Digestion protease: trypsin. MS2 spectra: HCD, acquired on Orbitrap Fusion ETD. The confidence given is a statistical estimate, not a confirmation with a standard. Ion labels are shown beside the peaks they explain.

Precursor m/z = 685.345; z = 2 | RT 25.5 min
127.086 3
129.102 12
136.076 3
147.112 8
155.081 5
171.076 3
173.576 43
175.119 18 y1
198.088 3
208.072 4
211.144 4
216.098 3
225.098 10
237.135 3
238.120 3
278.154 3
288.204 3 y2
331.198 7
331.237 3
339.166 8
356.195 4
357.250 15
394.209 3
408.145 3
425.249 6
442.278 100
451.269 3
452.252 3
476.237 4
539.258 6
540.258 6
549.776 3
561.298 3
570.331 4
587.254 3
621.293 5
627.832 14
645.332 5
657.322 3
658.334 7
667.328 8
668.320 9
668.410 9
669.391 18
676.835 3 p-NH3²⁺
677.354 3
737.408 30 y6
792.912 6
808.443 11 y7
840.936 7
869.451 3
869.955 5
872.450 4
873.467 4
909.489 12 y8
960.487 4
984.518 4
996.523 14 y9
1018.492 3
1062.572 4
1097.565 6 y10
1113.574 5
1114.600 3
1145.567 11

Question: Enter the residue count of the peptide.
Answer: 13 residues long.

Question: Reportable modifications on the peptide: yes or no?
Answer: No, there is none to report.

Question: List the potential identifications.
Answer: {"GTNTSTAPNHTLR": 0.99}